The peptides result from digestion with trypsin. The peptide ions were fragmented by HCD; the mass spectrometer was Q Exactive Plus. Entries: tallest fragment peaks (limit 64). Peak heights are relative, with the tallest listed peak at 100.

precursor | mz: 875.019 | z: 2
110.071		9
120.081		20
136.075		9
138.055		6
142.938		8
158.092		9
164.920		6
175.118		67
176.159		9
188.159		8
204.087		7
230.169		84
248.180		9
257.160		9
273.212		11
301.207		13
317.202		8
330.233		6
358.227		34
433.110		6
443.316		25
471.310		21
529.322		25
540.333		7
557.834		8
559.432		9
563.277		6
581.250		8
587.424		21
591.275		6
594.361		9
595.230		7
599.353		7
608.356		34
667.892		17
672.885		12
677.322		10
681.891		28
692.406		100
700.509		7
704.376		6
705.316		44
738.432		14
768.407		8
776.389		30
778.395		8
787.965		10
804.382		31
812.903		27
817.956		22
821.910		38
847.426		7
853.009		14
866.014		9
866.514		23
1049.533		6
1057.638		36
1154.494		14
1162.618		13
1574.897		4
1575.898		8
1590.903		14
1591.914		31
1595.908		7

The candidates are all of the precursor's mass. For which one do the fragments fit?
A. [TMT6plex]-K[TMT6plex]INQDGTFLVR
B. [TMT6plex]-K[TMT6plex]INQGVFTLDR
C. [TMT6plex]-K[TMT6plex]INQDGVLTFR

A: [TMT6plex]-K[TMT6plex]INQDGTFLVR.

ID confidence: very strong
Fragment annotation: y1 = 175.118 | y6 = 692.406 | y9 = 1049.533 | y10 = 1162.618 | b1 = 587.424 | b2 = 700.509 | b5 = 1057.638 | b5(2+) = 529.322 | b6(2+) = 557.834 | b7(2+) = 608.356 | b8(2+) = 681.891 | b9(2+) = 738.432 | b10(2+) = 787.965 | y1-17 = 158.092 | y2-17 = 257.160 | b7-18(2+) = 599.353 | b8-18(2+) = 672.885 | a1 = 559.432 | precursor-18(2+) = 866.014 | precursor-17(2+) = 866.514 | imm F = 120.081 | tag ion = 230.169